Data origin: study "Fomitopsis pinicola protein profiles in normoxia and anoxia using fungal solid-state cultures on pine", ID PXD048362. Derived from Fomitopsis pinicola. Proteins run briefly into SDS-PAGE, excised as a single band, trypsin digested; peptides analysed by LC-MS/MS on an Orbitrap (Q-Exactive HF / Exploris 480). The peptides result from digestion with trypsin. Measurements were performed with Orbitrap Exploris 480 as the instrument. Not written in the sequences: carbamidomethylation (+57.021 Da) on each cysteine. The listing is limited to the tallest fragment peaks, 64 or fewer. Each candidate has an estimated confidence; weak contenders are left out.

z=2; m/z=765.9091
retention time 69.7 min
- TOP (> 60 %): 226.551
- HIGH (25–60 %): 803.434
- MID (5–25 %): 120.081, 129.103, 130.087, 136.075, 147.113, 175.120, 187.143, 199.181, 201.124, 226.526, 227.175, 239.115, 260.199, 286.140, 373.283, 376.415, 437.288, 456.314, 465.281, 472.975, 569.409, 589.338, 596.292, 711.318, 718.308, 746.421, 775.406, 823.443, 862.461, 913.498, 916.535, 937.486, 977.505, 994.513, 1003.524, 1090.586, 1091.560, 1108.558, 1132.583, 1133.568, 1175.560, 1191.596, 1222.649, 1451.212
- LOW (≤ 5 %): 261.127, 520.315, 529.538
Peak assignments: 175.12 is y1 +R, 746.42 is y8, 803.43 is y9 +G, 916.54 is y10 +L, 1132.58 is y12 +DT, 286.14 is b3 +LDG, 201.12 is a2
Likeliest peptide: LDGLDTLGSTAGAIAR
Reliability: fairly confident
Other contenders: n/a
Elemental formula: C64H111N19O24
Calculated monoisotopic mass: 1529.8049 Da
Explained intensity: 15%
Bonds covered: 6 of 15
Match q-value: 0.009
Observed mass: 1529.804 Da
Order not fixed by the main ion series: L1-G3, D5-T6, S9-A15